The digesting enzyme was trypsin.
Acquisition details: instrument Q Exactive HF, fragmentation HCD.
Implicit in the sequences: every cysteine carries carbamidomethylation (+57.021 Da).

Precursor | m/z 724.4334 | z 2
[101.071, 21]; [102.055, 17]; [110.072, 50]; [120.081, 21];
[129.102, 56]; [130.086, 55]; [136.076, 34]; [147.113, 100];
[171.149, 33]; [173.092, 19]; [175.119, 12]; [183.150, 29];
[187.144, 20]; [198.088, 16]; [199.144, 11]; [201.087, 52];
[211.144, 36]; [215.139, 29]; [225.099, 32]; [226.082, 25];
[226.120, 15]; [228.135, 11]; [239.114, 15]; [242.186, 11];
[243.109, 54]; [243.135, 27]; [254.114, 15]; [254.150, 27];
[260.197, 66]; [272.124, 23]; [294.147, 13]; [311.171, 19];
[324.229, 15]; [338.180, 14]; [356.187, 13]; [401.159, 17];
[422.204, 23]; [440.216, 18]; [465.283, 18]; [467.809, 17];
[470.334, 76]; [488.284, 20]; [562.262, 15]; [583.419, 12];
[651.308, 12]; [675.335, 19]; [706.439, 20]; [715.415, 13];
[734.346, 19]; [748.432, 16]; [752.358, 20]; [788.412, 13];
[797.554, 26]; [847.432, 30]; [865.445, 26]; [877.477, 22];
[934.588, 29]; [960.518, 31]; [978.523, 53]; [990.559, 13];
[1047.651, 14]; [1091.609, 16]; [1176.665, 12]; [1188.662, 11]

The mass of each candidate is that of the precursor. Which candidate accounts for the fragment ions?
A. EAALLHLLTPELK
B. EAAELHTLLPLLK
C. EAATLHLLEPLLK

B. Matched b and y ions by option: 6 for A, 13 for B and 7 for C.

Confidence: 99%
Ions assigned: 147.113 is y1; 470.334 is y4; 260.197 is y2; 129.102 is y1-H2O; 130.086 is y1-NH3; 978.523 is b9; 201.087 is b2; 110.072 is imm(H); 211.144 is LP internal; 960.518 is b9-H2O; 847.432 is b8-H2O; 215.139 is TL internal; 183.150 is LP-CO internal; 243.135 is EL internal; 797.554 is y7; 865.445 is b8; 272.124 is b3; 752.358 is b7; 187.144 is TL-CO internal; 173.092 is a2; 734.346 is b7-H2O; 465.283 is LHTL internal; 102.055 is a1; 467.809 is y8(2+); 254.114 is b3-H2O; 324.229 is LLP internal; 239.114 is HT internal; 651.308 is b6; 583.419 is y5; 1188.662 is b11; 242.186 is y2-H2O